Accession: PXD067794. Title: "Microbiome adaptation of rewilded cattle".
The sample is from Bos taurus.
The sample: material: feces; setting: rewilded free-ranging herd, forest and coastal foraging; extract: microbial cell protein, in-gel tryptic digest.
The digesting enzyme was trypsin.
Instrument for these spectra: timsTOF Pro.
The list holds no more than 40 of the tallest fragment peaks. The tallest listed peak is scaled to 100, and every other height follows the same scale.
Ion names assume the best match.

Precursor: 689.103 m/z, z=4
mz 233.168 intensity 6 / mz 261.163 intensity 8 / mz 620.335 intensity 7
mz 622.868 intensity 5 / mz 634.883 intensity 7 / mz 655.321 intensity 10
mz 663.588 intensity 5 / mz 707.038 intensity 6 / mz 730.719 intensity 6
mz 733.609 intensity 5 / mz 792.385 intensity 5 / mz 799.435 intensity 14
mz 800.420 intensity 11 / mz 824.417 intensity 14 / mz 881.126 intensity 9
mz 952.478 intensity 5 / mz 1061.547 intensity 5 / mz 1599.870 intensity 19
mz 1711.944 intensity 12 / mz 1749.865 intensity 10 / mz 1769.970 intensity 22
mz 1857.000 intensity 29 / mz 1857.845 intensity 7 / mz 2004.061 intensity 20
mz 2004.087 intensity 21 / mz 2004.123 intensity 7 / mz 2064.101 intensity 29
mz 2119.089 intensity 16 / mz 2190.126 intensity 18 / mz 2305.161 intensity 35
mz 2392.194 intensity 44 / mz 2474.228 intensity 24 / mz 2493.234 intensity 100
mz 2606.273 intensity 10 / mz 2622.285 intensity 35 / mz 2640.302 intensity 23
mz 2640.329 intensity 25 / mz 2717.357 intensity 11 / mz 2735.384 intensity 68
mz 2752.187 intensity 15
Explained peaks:
  634.883 y(11)²⁺
  1599.870 y(14) +TDD
  1769.970 y(16) +GI
  1857.000 y(17) +S
  2004.061 y(18) +F
  2119.089 y(19) +D
  707.038 y(19)³⁺
  2190.126 y(20) +A
  730.719 y(20)³⁺
  2305.161 y(21) +D
  2392.194 y(22) +S
  2493.234 y(23) +T
  2640.302 y(24) +F
  261.163 b(2) +IF
  2622.285 y(24)-H2O
  233.168 a(2)
Peptide candidates:
  IFTSDADFSGITDDHKLAVSHVIHK (highly likely, 90%)
Modifications: none | Elemental formula: C123H189N33O39 | Theoretical neutral mass: 2752.3820 Da | Cleavages seen: 11 of 24 | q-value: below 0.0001